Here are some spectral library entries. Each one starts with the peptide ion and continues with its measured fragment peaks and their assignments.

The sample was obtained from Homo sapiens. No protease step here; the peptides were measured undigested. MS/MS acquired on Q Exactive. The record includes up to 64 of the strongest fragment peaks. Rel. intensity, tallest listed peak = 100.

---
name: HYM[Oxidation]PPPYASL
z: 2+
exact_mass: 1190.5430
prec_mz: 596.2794
peak_mz: [614.286, 86.097, 219.133, 642.265, 129.102, 84.081, 110.071, 132.102, 136.075, 120.080, 173.128, 448.163, 155.118, 203.121, 366.155, 201.122, 902.383, 84.045, 207.111, 739.322, 545.215, 159.076, 455.228, 430.154, 231.115, 166.086, 711.327, 484.286, 261.154, 526.264, 102.055, 874.389, 301.128, 233.128, 159.091, 838.387, 909.419, 427.234, 115.087, 429.211, 578.302, 272.160, 275.150, 157.108, 173.103, 136.062, 223.166, 243.145, 277.117, 226.118, 261.122, 195.112, 229.118, 797.359, 199.180, 461.240, 83.059, 249.159, 1142.620, 868.428, 1027.560, 237.121, 303.145, 1076.601]
ab: [100, 75, 55, 55, 50, 48, 45, 38, 35, 24, 22, 22, 20, 19, 18, 16, 15, 14, 14, 13, 13, 12, 11, 9, 9, 9, 8, 8, 8, 7, 7, 7, 7, 7, 6, 6, 6, 6, 5, 5, 5, 5, 5, 5, 5, 5, 5, 5, 5, 4, 4, 4, 4, 4, 4, 4, 4, 4, 4, 3, 3, 3, 3, 3]
ann: [null, "Imm-L/I", "y(2)", "b(5)", null, null, "Imm-H", "y(1)", "Imm-Y", null, null, "b(3)", null, null, null, "y(2)-H2O", "b(7)", null, null, "b(6)", "b(4)", "int. AS", "int. PPPY", "b(3)-H2O", null, null, "a(6)", null, null, "int. PPPYA", null, "a(7)", "b(2)", "int. PY-CO", null, "b(7)-CH4SO", "b(8)-CH4SO", null, null, "int. PPYA", null, "y(3)-H2O", null, null, null, null, null, null, null, null, "int. PY", "int. PP", null, null, null, null, null, null, null, null, null, null, null, null]
Posterior probability: 99%

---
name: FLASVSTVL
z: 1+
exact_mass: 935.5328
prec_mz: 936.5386
peak_mz: [261.160, 120.081, 401.216, 86.097, 72.081, 233.165, 70.066, 129.102, 332.196, 84.081, 270.145, 240.134, 316.164, 429.250, 419.227, 110.071, 500.286, 187.108, 339.166, 68.351, 247.143, 357.177, 254.149, 330.181, 187.144, 84.045, 353.219, 315.206, 472.292, 252.134, 490.300, 201.123, 159.076, 410.201, 360.228, 386.245, 387.201, 159.113, 438.234, 456.243, 318.145, 258.144, 473.277, 288.158, 334.176, 369.213, 136.076, 219.150, 455.265, 348.191, 287.212, 173.128, 414.203, 417.212, 486.231, 101.071, 374.207, 231.170, 185.128, 325.223, 256.129, 327.165, 74.061, 405.213]
ab: [100, 70, 66, 62, 59, 59, 51, 42, 37, 36, 36, 34, 28, 26, 25, 24, 23, 22, 21, 19, 18, 18, 17, 16, 16, 15, 13, 13, 13, 13, 12, 12, 12, 11, 11, 11, 11, 11, 10, 10, 10, 9, 9, 9, 9, 9, 9, 8, 8, 8, 8, 8, 7, 7, 7, 7, 7, 7, 7, 6, 6, 6, 6, 6]
ann: ["b(2)", "Imm-F", "b(4)-H2O", "Imm-L/I", "Imm-V", "a(2)", null, null, "b(3)", null, null, "int. ASV-H2O", null, null, "b(4)", null, "b(5)-H2O", null, null, null, null, null, null, null, null, null, null, null, null, null, null, null, null, null, null, null, null, null, null, null, null, "int. ASV", null, null, null, null, null, null, null, null, null, null, null, null, null, null, null, "y(2)", null, null, null, null, "Imm-T", null]
Posterior probability: 95%